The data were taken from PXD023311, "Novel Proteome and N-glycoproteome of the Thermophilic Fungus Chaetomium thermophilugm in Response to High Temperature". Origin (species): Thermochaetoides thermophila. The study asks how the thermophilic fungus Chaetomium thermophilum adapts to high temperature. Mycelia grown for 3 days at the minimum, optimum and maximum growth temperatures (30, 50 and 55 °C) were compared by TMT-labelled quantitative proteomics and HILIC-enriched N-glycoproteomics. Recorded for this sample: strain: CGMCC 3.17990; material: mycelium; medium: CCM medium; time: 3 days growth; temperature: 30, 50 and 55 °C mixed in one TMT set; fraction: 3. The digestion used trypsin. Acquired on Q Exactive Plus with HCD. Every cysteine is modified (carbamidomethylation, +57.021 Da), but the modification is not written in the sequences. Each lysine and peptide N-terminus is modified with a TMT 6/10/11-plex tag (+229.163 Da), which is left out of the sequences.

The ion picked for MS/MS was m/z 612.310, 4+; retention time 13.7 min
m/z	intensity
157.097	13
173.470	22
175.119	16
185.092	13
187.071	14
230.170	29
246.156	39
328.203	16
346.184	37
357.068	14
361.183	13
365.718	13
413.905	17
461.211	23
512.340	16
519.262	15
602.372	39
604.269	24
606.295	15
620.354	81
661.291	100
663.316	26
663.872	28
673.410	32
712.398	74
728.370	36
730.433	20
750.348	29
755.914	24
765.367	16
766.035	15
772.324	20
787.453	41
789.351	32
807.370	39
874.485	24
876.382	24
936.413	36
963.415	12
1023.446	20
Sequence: SDSSGSGESPSPGKPAVN[Deamidated]GNR
How sure: secure, 98%
Other possibilities: none in contention
Modifications: deamidation on N18 | Molecular formula: C94[13C]8H166N28[15N]2O39 | Intensity explained: 54% | Cleavages seen: 13 of 20 | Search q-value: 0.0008 | Protein's organism: Chaetomium thermophilum | Precursor neutral mass: 2445.211 Da | Residues whose order the peaks leave open: S1-S3, P12-K14, P15-V17, G19-N20
Peaks accounted for: internal SP-CO (157.10), y1 (175.12), internal SP (185.09), internal GE (187.07), whole tag (230.17), y3 (346.18), y10^3+ (413.91), y4 (461.21), internal PGK (512.34), b3 (519.26), b4 (606.30), y10^2+ (620.35), b5 (663.32), y11^2+ (663.87), y12^2+ (712.40), y7 (728.37), b6 (750.35), y13^2+ (755.91), b7 (807.37), b8 (936.41), b9 (1023.45)